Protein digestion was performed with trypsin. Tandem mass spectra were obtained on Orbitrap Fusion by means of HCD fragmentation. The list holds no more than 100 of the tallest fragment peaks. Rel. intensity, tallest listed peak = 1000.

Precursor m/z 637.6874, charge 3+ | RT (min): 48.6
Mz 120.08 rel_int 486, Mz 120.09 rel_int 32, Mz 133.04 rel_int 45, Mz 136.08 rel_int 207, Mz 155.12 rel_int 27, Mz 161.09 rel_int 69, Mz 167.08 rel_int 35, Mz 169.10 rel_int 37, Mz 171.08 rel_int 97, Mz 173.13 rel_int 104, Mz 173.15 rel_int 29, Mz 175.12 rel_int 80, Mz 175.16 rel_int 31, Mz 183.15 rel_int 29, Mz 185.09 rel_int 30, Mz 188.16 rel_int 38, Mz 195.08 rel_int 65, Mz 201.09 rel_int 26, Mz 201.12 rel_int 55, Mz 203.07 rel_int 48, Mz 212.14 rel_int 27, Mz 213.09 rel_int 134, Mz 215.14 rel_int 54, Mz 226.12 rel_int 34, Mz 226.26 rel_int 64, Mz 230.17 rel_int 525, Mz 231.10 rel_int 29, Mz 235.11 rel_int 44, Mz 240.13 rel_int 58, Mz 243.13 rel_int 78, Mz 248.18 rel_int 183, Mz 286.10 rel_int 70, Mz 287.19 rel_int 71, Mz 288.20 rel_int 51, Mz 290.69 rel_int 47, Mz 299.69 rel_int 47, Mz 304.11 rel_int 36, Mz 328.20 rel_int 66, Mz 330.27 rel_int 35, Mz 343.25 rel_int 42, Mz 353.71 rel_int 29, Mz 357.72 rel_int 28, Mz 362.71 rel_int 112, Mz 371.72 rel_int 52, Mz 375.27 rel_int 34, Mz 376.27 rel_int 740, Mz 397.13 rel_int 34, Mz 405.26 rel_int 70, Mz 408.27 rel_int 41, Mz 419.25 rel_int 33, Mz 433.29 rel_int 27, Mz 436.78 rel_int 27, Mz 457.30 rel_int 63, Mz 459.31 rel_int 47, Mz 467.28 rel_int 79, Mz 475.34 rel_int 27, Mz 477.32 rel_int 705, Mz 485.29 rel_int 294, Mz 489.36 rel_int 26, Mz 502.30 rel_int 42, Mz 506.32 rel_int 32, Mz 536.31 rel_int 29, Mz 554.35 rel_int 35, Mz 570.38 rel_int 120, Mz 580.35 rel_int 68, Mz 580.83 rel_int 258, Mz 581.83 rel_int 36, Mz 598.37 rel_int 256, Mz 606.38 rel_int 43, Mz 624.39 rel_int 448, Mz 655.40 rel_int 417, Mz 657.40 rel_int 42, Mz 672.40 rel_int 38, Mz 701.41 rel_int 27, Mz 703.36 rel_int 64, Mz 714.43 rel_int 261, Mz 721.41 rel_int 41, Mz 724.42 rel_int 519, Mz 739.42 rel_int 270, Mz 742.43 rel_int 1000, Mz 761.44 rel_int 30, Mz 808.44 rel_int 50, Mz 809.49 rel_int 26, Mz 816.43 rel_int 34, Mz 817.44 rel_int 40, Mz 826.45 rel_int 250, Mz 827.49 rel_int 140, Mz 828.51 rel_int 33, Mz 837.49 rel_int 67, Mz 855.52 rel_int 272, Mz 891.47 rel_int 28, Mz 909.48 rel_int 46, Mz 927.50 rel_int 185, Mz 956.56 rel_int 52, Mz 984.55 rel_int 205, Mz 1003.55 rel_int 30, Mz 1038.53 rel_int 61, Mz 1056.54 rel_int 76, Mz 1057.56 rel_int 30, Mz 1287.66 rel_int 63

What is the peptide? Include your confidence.
(tmt)-GPTLGSIETSDFTK(tmt) (very strong)

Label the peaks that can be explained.
  376.27 y1 +K(tmt)
  477.32 y2 +T
  624.39 y3 +F
  739.42 y4 +D
  826.45 y5 +S
  927.50 y6 +T
  1056.54 y7 +E
  287.19 b1 +(tmt)-G
  485.29 b3 +PT
  598.37 b4 +L
  655.40 b5 +G
  742.43 b6 +S
  855.52 b7 +I
  984.55 b8 +E
  1287.66 b11 +TSD
  459.31 y2-H2O
  606.38 y3-H2O
  721.41 y4-H2O
  808.44 y5-H2O
  1038.53 y7-H2O
  467.28 b3-H2O
  724.42 b6-H2O
  457.30 a3
  570.38 a4
  714.43 a6
  956.56 a8
  173.13 int. SI-CO
  201.12 int. SI
  203.07 int. SD
  213.09 int. ET-H2O
  215.14 int. TL
  231.10 int. ET
  243.13 int. IE
  286.10 int. TSD-H2O
  304.11 int. TSD
  120.08 F immonium
  230.17 whole tag

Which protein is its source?
Ubiquitin-conjugating enzyme E2 J2 (UBE2J2, Q8N2K1), residues 126 to 139.

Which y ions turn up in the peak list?
y1, y2, y3, y4, y5, y6 and y7.

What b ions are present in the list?
b1, b3, b4, b5, b6, b7, b8 and b11.

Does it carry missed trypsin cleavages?
It has none.